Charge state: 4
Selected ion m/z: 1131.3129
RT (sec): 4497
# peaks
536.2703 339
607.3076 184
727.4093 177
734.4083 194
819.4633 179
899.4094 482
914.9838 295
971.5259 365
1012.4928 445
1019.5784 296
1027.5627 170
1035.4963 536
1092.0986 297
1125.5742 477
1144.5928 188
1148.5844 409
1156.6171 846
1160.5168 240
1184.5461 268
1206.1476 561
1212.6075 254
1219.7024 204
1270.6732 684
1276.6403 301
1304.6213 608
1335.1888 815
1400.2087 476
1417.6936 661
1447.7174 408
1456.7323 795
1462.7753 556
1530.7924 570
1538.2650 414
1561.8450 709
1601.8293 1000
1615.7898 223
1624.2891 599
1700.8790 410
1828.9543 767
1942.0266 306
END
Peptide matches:
  KYETLVDADLQGNYNEEEVEQLIQVALLC[Carbamidomethyl]TQSTPTERPK (near certain)
PTMs: carbamidomethylation on C29; Elemental formula: C195H313N51O70S; Precursor error: +0.1 ppm; Share of listed intensity explained: 66%; Residues whose order the peaks leave open: K1-V6, D7-D9, G12-N13, N15-E16, Q21-L22, T30-T33, P34-K39
Labelled peaks:
727.4093 → y6
734.4083 → b6
914.9838 → y16^2
971.5259 → y17^2
1035.4963 → b9
1092.0986 → y19^2
1144.5928 → y10
1148.5844 → b10
1156.6171 → y20^2
1206.1476 → y21^2
1270.6732 → y22^2
1276.6403 → b11
1304.6213 → y11
1335.1888 → y23^2
1417.6936 → y12
1447.7174 → b13
1456.7323 → y25^2
1530.7924 → y13
1538.2650 → y26^2
1601.8293 → y14
1700.8790 → y15
1828.9543 → y16
1942.0266 → y17

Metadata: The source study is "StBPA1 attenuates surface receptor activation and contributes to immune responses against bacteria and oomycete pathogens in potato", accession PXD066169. Biological source: Solanum tuberosum. Recorded for this sample: material: recombinant protein (GST-StBPA) in vitro kinase reaction; treatment: MBP-StBAK1 kinase domain. Proteins were digested with trypsin. Acquisition was done on Q Exactive.